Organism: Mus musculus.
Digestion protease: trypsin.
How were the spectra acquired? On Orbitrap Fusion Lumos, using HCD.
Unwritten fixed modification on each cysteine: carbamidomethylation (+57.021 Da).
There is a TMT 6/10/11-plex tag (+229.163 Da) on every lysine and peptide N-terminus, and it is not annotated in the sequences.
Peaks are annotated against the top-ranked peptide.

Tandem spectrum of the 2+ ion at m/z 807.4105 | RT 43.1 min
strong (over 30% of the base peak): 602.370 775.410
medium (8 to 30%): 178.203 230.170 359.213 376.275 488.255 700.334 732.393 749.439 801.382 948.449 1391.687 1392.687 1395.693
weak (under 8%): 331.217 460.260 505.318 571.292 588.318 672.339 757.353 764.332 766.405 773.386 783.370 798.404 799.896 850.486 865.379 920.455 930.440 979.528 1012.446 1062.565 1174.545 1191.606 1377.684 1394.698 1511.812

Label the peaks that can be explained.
{"p-CH4SO++": 775.41, "y3": 602.37, "intact tag": 230.17, "y1": 376.28, "b6-CH4SO": 948.45, "b5-CH4SO": 801.38, "b2": 488.26, "y4": 749.44, "b1": 359.21, "b4-CH4SO": 700.33, "a2": 460.26, "y7-CH4SO": 1062.57, "a1": 331.22, "b8-CH4SO": 1174.55, "y5": 850.49, "b3-CH4SO": 571.29, "b6": 1012.45, "y8-CH4SO": 1191.61, "y6": 979.53, "b4": 764.33, "p-H2O++": 798.40, "b5": 865.38, "y2": 505.32}

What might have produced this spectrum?
EEM[+15.9949]ETFPEK (confident, 99%)